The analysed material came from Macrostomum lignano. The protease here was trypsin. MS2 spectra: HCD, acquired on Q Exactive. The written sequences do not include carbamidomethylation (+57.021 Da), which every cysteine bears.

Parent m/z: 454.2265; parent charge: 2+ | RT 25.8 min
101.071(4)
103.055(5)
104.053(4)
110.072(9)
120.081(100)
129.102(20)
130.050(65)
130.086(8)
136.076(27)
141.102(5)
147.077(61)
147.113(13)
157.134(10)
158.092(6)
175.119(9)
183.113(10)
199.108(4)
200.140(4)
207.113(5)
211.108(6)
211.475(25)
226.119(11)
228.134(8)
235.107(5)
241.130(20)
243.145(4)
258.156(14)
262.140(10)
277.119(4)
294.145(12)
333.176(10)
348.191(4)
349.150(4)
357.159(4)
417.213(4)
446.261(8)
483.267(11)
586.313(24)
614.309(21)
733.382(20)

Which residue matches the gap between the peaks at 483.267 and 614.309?
The peaks are 131.042 apart, matching methionine (M) with residue mass 131.040.

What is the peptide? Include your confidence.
{"TRPAGMFQ": "95%"}

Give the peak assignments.
120.081 → F immonium
130.050 → y1-NH3
147.077 → y1
586.313 → a6
614.309 → b6
241.130 → b2-NH3
258.156 → b2
294.145 → y2
483.267 → b5
226.119 → PAG internal
357.159 → PAGM internal
104.053 → M immonium
277.119 → y2-NH3
101.071 → Q immonium

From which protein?
Glutathione transferase (BOX15_Mlig024113g1, A0A267ELD5), residues 271 to 278; number of other genes with the same peptide: 6.

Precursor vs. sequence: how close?
Since the calculated m/z is 454.2264, the error works out to +0.3 ppm.